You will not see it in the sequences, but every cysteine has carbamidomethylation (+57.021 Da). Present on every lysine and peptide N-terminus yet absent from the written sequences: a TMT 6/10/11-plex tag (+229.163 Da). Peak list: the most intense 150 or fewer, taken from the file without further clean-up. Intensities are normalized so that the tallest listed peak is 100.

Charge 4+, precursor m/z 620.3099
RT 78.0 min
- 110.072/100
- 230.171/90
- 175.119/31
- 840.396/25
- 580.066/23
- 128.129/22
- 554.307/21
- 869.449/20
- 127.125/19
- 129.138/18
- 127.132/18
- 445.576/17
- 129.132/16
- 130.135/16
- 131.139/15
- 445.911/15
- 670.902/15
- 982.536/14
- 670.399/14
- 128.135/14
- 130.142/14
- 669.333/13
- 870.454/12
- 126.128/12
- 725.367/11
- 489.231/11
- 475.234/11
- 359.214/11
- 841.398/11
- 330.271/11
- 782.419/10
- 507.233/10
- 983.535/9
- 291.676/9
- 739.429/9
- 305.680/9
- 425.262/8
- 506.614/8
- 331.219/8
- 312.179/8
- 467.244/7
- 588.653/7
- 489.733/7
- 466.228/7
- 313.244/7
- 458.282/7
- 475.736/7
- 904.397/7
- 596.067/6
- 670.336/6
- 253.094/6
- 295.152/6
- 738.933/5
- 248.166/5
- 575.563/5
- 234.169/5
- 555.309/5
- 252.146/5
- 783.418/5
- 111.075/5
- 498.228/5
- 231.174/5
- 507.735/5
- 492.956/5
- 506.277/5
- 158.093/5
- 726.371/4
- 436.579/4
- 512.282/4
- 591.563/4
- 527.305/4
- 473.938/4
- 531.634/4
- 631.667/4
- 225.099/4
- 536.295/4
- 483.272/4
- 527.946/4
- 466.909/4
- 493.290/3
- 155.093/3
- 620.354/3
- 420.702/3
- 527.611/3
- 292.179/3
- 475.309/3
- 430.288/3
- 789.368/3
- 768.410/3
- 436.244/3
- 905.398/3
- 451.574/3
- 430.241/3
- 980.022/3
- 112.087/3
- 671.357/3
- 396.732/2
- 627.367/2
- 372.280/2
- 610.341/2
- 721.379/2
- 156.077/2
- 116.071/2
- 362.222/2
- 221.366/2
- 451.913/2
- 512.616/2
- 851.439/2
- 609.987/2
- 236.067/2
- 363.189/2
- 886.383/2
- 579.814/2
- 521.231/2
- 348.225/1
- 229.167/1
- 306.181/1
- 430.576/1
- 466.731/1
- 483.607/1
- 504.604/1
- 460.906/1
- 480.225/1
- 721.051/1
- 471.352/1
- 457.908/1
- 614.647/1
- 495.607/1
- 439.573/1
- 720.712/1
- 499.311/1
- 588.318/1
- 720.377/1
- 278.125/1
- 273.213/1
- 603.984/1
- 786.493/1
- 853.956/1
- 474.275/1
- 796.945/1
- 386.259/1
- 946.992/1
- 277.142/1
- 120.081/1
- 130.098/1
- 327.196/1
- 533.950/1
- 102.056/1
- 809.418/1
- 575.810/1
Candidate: EVS[+79.9663]M[+15.9949]DDHKLSLDELHR
Confidence: 99%
Calculated monoisotopic mass: 2477.2027 Da
Explained intensity: 65%
Cleavages seen: 13 of 15
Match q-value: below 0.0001
Protein match: Sodium/potassium-transporting ATPase subunit alpha-1 (Atp1a1, Q8VDN2)
Species: Mus musculus
Measured neutral mass: 2477.210 Da
Stretches of unproven order: S3-M4
Peak labels: 175.119 y1, 312.179 y2, 425.262 y3, 554.307 y4, 669.333 y5, 782.419 y6, 869.449 y7, 982.536 y8, 670.399 y9++, 738.933 y10++, 492.956 y10+++, 853.956 y12++, 359.214 b1, 458.282 b2, 158.093 y1-NH3, 295.152 y2-NH3, 536.295 y4-H2O, 851.439 y7-H2O, 527.305 b3-H3PO4, 789.368 b5-H3PO4, 904.397 b6-H3PO4, 521.231 b7-H3PO4++, 840.396 b10-NH3++, 331.219 a1, 430.288 a2, 225.099 internal DH-CO, 253.094 internal DH, 471.352 internal KL, 102.056 imm E, 110.072 imm H, 112.087 imm R-NH3, 230.171 intact tag, 126.128 tag reporter, 127.125 tag reporter, 127.132 tag reporter, 128.129 tag reporter, 128.135 tag reporter, 129.132 tag reporter, 129.138 tag reporter, 130.135 tag reporter, 130.142 tag reporter, 131.139 tag reporter, 111.075 imm H iso1, 231.174 intact tag iso1, 493.290 y10+++ iso1, 555.309 y4 iso1, 670.336 y5 iso1, 670.902 y9++ iso1, 739.429 y10++ iso1, 783.418 y6 iso1, 870.454 y7 iso1, 905.398 b6-H3PO4 iso1, 983.535 y8 iso1

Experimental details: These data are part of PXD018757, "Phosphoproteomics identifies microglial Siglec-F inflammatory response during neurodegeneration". The material is from Mus musculus. Cleavage enzyme: trypsin. Spectra were acquired by HCD fragmentation.